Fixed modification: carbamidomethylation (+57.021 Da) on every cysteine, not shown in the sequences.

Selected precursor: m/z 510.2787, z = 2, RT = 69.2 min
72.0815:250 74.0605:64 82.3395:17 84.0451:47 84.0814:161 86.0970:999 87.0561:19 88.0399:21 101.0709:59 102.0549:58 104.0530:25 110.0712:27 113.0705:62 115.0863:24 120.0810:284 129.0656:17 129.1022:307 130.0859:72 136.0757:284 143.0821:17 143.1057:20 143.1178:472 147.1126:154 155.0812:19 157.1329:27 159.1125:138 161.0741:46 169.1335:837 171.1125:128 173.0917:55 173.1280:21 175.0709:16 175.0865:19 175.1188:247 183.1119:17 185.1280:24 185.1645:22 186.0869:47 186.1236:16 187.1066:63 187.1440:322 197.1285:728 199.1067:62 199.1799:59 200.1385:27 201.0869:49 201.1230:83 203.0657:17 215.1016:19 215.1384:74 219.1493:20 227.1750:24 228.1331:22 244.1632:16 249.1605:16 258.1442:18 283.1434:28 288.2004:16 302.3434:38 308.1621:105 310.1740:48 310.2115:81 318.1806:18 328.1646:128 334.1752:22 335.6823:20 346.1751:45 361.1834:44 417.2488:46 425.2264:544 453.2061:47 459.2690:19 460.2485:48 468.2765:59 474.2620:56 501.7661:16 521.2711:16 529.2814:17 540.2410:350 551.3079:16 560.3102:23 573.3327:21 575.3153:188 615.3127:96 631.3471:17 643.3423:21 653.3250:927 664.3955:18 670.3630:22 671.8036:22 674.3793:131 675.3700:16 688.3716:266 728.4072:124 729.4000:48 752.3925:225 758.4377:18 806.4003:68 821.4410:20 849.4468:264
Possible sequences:
#1 GIPVISYDR, firm
PTMs: none
Chemical formula: C46H74N12O14
Theoretical neutral mass: 1018.5447 Da
Precursor error: -1.9 ppm
Explained intensity: 59%
Backbone bonds with an ion: 6 of 8
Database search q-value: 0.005
Observed mass: 1018.543 Da
What each peak is: imm V at 72.0815 | imm L/I at 86.0970 | imm D at 88.0399 | imm Y at 136.0757 | a2 at 143.1178 | internal PV-CO at 169.1335 | b2 at 171.1125 | internal IS-CO at 173.1280 | y1 at 175.1188 | internal IS-H2O at 183.1119 | internal PV at 197.1285 | internal IS at 201.1230 | internal IPV at 310.2115 | y7^2+ at 425.2264 | y3 at 453.2061 | p-NH3^2+ at 501.7661 | y4 at 540.2410 | internal PVISY at 560.3102 | y5 at 653.3250 | y6 at 752.3925 | y7 at 849.4468

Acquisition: enzyme=trypsin.